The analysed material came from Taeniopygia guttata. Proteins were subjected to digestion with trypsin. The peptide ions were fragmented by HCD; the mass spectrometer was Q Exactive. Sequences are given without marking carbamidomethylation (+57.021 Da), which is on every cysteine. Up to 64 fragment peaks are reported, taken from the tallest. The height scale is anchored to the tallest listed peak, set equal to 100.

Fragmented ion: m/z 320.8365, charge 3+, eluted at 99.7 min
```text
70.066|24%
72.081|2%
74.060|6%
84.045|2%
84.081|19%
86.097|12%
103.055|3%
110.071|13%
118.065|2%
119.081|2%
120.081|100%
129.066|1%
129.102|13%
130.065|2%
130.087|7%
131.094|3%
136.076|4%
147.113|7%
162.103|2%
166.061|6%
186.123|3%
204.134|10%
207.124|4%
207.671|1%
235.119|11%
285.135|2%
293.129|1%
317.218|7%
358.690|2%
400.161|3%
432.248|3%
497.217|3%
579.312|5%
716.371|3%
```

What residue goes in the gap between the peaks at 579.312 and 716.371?
Delta = 137.059; match: histidine (H) (residue mass 137.059).

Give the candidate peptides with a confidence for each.
FPHFDLGK
Confidence: 0.99

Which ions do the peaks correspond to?
m/z 70.07: immonium P
m/z 74.06: y1++
m/z 84.08: immonium K-NH3
m/z 86.10: immonium L/I
m/z 110.07: immonium H
m/z 120.08: immonium F
m/z 129.10: y1-H2O
m/z 130.09: y1-NH3
m/z 147.11: y1
m/z 186.12: y2-H2O
m/z 204.13: y2
m/z 207.12: int(PH-CO)
m/z 235.12: int(PH)
m/z 285.14: int(HF)
m/z 317.22: y3
m/z 358.69: y6++
m/z 400.16: int(HFD)
m/z 432.25: y4
m/z 497.22: int(PHFD)
m/z 579.31: y5
m/z 716.37: y6

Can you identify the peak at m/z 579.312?
It is y5 at m/z 579.312: the last 5 residues (FDLGK), charge 1+.

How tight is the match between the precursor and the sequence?
Theoretical m/z = 320.8361, thus error = +1.2 ppm.

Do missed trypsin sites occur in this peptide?
No.

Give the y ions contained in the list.
y1, y2, y3, y4, y5 and y6.